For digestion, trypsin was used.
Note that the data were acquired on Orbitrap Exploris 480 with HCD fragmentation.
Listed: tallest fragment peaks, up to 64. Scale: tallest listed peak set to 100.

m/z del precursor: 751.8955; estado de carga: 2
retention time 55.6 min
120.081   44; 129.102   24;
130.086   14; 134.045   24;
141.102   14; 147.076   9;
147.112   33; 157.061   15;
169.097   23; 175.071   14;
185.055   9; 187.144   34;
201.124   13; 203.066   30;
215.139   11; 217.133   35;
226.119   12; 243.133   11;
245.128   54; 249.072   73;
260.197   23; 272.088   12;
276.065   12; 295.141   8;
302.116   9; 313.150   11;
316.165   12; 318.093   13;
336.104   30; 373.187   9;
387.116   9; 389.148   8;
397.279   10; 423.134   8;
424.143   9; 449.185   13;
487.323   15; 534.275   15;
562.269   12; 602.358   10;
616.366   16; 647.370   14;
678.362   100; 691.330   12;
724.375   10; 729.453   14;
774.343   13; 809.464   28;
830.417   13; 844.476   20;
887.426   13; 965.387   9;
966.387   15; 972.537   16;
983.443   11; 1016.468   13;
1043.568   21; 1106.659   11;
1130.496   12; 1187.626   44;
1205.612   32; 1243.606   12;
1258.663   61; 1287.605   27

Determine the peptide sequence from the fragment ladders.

Charge 2+ and m/z 751.8955 put the neutral mass of the precursor at 1501.776 Da.

Series: y; read from: C-terminus; start: water plus a proton (19.018):
y1 147.112: +128.094 = K
y2 260.197: +113.085 = L/I
y4 487.323: +227.126 = maybe A + R, or L/I + N, or Q + V; order not shown
y5 616.366: +129.043 = E
y6 729.453: +113.087 = L/I
y7 844.476: +115.023 = D
y8 972.537: +128.061 = Q
y9 1043.568: +71.031 = A
y11 1187.626: +144.058 = maybe G + S; order not shown
y12 1258.663: +71.037 = A
Beyond the last y ion, up to the whole peptide (MH+): 244.12 = maybe F + P, or L/I + M; order not shown

b ions read from the N-terminal end; the starting point is a proton (1.007):
b2 245.128: +244.121 = maybe F + P, or L/I + M; order not shown
b3 316.165: +71.037 = A
b4 373.187: +57.022 = G
b? 774.343: +401.156 = a stretch of undetermined residues
b? 887.426: +113.083 = L/I
b? 1016.468: +129.042 = E
b? 1243.606: +227.138 = maybe A + R, or L/I + N, or Q + V; order not shown
Subtracting water and the last b ion from MH+: 241.17 = maybe K + L/I; order not shown

The complement of y 1043.568 lies 87.04 from b 373.187: S

Result: (244.121 Da)AGSAQDLE(227.138 Da)LK, incomplete where a mass is shown. L = Leu or Ile.

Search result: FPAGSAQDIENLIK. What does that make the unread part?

244.121: FP, 244.121 by calculation
227.138: NL, 227.127 by calculation
The peptide's calculated mass is 1501.778 Da.

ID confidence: 99%
Marked peaks: 678.362: y13++, 1258.663: y12+, 245.128: b2+, 120.081: Imm-F, 1187.626: y11+, 217.133: a2+, 147.112: y1+, 129.102: y1-H2O+, 260.197: y2+, 169.097: internal-PA, 1043.568: y9+, 844.476: y7+, 972.537: y8+, 616.366: y5+, 487.323: y4+, 141.102: internal-PA-CO, 729.453: y6+, 130.086: y1-NH3+, 887.426: b9+, 1016.468: b10+, 774.343: b8+, 316.165: b3+, 1243.606: b12+, 226.119: internal-PAG, 215.139: internal-IE-CO, 243.133: internal-IE, 313.150: internal-PAGS, 373.187: b4+